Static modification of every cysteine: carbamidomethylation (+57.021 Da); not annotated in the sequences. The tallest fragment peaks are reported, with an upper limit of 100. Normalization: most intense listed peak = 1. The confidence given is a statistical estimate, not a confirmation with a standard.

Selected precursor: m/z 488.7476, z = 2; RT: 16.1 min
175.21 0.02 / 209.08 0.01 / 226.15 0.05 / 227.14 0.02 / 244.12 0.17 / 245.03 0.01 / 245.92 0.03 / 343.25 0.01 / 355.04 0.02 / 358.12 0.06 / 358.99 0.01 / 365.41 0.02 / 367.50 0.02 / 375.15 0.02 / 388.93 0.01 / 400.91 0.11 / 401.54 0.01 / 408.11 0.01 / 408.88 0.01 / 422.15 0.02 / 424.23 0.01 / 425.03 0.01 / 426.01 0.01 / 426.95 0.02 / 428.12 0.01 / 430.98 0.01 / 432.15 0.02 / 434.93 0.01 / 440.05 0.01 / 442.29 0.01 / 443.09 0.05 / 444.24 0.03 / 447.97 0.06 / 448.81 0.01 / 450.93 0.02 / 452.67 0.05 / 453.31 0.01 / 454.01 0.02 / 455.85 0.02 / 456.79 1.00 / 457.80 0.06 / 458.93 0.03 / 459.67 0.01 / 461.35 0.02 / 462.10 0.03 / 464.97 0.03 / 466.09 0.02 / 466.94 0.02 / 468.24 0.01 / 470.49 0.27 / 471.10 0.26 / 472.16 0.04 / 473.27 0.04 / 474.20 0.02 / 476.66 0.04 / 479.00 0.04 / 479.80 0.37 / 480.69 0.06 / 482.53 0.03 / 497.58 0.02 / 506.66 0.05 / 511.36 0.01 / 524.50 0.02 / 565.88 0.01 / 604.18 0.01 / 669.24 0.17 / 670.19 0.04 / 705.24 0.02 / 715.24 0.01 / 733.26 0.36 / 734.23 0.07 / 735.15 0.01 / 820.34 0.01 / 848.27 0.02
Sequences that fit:
#1 RSVNM[+15.9949]EPK | 0.95
PTMs: oxidation on M5; Molecular formula: C39H69N13O14S; Share of listed intensity explained: 23%; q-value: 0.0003; Protein match: Succinate dehydrogenase flavoprotein subunit (sdhA, P0AC43)
Matched peaks:
m/z 733.26: y6
m/z 705.24: a6
m/z 244.12: y2 or b2
m/z 479.80: p-18^2+
m/z 734.23: y6 iso1

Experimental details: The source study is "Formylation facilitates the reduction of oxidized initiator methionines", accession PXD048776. Sample origin: Escherichia coli. The study asks how formylation or acetylation of initiator methionines affects their oxidation and their enzymatic reduction by methionine sulfoxide reductases. These two runs appear to be in vitro assays of a formylated MobB N-terminal substrate reduced by MsrA or by MsrB. The sample: method: C18 nanoLC, Orbitrap Fusion Lumos, positive mode, DDA CID. For digestion, trypsin was used. Fragmentation was done with CID. Fragment m/z values are accurate only to about 0.5.